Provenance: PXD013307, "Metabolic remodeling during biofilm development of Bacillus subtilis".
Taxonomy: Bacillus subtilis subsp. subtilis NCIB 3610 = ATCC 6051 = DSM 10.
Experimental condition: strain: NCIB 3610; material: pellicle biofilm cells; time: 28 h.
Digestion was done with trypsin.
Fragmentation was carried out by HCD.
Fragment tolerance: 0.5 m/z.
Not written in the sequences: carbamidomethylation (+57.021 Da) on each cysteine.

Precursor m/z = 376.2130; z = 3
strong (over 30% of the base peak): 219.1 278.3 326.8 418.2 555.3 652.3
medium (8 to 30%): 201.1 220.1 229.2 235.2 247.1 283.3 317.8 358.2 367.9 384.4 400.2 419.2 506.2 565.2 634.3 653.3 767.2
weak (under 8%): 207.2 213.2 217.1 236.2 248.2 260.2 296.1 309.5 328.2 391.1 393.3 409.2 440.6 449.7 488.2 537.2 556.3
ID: FVIDPHGTLK - 99%
PTMs: none | Chemical formula: C53H83N13O14 | Precursor mass error: -1.0 ppm | Species: Bacillus subtilis | Neutral mass: 1125.617 Da
Peak identities: a2 = 219.1; b2-H2O = 229.2; b2 = 247.1; y2 = 260.2; y5²⁺ = 278.3; y6-H2O²⁺ = 317.8; y6²⁺ = 326.8; y7²⁺ = 384.4; y4-H2O = 400.2; y4 = 418.2; y4 M+1 = 419.2; y8²⁺ = 440.6; y5-H2O = 537.2; y5 = 555.3; y5 M+1 = 556.3; y6-H2O = 634.3; y6 = 652.3; y6 M+1 = 653.3; y7 = 767.2